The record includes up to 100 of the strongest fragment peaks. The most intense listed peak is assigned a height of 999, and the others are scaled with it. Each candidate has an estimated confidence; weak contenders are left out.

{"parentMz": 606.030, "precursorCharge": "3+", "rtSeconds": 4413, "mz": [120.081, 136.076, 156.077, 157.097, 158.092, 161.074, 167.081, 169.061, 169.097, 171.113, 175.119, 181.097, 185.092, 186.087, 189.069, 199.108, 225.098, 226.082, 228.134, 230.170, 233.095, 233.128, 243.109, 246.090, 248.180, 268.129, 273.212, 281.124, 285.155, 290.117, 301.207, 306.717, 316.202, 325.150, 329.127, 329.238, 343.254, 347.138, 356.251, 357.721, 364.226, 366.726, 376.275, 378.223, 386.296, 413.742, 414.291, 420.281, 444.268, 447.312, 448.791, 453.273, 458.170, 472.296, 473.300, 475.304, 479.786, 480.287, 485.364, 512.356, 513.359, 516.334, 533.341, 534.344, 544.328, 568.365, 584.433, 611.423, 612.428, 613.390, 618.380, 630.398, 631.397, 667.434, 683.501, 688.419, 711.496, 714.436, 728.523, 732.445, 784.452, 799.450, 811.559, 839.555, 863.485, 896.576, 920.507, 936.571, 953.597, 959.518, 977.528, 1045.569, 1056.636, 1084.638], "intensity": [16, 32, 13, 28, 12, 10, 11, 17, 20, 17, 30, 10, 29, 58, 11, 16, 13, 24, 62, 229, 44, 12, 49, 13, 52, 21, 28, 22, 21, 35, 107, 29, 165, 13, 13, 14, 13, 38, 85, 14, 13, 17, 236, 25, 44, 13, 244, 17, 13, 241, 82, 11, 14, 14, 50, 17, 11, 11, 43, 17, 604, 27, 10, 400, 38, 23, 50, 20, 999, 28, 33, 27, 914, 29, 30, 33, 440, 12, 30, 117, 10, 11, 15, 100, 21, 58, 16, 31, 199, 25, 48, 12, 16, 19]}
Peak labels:
376.275: y1 +K(tmt)
447.312: y2 +A
534.344: y3 +S
631.397: y4 +P
316.202: y4 2+
732.445: y5 +T
366.726: y5 2+
863.485: y6 +M
920.507: y7 +G
977.528: y8 +G
301.207: b1 +(tmt)-A
414.291: b2 +I
513.359: b3 +V
612.428: b4 +V
711.496: b5 +V
839.555: b6 +Q
896.576: b7 +G
953.597: b8 +G
1084.638: b9 +M
516.334: y3-H2O
613.390: y4-H2O
714.436: y5-H2O
357.721: y5-H2O 2+
959.518: y8-H2O
936.571: b8-NH3
273.212: a1
386.296: a2
485.364: a3
584.433: a4
683.501: a5
811.559: a6
1056.636: a9
157.097: internal PS-CO
158.092: internal QG-CO
161.074: internal GM-CO
167.081: internal PS-H2O
171.113: internal TP-CO
181.097: internal TP-H2O
185.092: internal PS
186.087: internal QG
189.069: internal GM
199.108: internal TP
228.134: internal VQ
233.095: internal MT
243.109: internal QGG
246.090: internal GGM
285.155: internal VQG
290.117: internal GMT
347.138: internal GGMT
230.170: intact tag
Suggested sequence: (tmt)-AIVVVQGGMTPSAK(tmt) (confidence 0.99)
Modified residues: a TMT 6/10/11-plex tag on the N-terminus and a TMT 6/10/11-plex tag on K14
Chemical formula: C75[13C]8H144N18[15N]2O22S
Organism: Drosophila melanogaster
Order not shown by the fragments: none

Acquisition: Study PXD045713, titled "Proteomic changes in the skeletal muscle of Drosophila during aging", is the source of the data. The analysed material came from Drosophila melanogaster. The sample: run type: fraction series; strain: w1118; material: thorax (skeletal muscle), male; mixed conditions: age 1 week and 8 weeks; fraction: 8. Protein digestion was performed with trypsin. Fragmentation: HCD; instrument: Orbitrap Fusion.